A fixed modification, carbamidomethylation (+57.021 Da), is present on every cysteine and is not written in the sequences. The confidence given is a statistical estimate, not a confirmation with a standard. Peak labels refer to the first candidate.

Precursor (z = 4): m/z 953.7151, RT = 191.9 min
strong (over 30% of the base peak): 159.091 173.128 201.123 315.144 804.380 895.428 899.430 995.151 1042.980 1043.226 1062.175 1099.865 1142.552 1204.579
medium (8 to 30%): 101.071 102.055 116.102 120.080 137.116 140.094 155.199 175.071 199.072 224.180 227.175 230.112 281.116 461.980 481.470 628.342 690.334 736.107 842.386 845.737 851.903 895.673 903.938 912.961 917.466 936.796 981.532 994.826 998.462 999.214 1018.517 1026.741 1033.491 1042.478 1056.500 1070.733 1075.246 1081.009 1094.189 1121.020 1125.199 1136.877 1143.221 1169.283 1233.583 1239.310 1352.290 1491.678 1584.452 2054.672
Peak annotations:
mz,ion
690.334,y6
804.380,y7
917.466,y8
1018.517,y9
936.796,y24³⁺
994.826,y26³⁺
1062.175,y28³⁺
1099.865,y29³⁺
1142.552,y30³⁺
1204.579,y31³⁺
201.123,b2
628.342,b5
1233.583,y21-NH3²⁺
899.430,b8-H2O
173.128,a2
175.071,int SS
315.144,int WQ
101.071,imm. Q
102.055,imm. E
120.080,imm. F
159.091,imm. W
Sequence: TVWQLSDSSPIDHLNFHKPDFSELTLNGSLEER [highly likely]
Mods: none
Chemical formula: C169H255N45O56
Calculated monoisotopic mass: 3810.8489 Da
Mass error: -4.6 ppm
Cleavages seen: 10 of 32
From protein: Protein zwilch homolog (ZWILCH, Q9H900)
Residues: 544-576
Precursor neutral mass: 3810.831 Da
Order not shown by the fragments: T1-V2, S6-D7, P10-L24, G28-R33

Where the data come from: Taxonomy: Homo sapiens. Sample conditions: material: cells; strain: 143B.TK- and its rho0 derivative (mixed); method: SILAC labelling, Q Exactive; silac mix: rho0 cells versus parental 143B.TK- cells; fraction: pH 4. Digested with trypsin. Precursor fragmentation: HCD.